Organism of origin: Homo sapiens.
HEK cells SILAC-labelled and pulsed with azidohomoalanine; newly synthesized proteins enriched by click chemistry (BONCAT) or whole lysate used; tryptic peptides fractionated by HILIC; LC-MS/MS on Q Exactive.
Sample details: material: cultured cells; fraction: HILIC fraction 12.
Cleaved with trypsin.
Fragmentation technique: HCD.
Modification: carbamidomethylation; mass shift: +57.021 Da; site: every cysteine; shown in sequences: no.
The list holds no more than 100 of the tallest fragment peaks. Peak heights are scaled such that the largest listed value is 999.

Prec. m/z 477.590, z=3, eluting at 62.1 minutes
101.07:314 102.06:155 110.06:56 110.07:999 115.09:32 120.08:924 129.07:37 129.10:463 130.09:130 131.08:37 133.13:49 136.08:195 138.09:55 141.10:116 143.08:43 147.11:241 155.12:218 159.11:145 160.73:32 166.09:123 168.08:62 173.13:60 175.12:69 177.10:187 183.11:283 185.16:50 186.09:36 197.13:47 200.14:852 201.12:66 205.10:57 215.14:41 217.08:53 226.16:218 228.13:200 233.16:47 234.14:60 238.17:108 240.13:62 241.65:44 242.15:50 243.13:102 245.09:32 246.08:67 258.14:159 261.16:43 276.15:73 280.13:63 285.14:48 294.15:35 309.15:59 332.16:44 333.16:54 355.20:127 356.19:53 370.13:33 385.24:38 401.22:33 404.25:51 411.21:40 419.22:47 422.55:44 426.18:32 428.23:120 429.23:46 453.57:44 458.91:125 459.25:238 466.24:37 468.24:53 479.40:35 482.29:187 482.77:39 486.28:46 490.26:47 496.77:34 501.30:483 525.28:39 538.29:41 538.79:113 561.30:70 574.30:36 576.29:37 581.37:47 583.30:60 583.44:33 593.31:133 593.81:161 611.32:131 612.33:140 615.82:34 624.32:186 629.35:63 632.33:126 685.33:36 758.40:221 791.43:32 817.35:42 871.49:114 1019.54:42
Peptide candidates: {"NLQGFLEQPKEK": 0.90}
Molecular formula: C64H103N17O20; Matched intensity: 44%; Bonds covered: 8 of 11; Protein: E3 ubiquitin-protein ligase UBR4 (UBR4, Q5T4S7); Protein positions: 5013-5024; Neutral mass: 1429.748 Da; Residues the ladder does not order: N1-L2, G4-F5, E7-Q8
Identified fragments: immonium Q 101.07, immonium E 102.06, immonium F 120.08, y1-H2O 129.10, y1-NH3 130.09, y1 147.11, a2 200.14, b2 228.13, y4-H2O++ 242.15, y2-H2O 258.14, y2 276.15, int QGF 333.16, int PKE 355.20, b3 356.19, y3 404.25, y4 501.30, y9++ 538.29, y10-H2O++ 593.31, y10-NH3++ 593.81, y5-NH3 612.33, y6 758.40, y7 871.49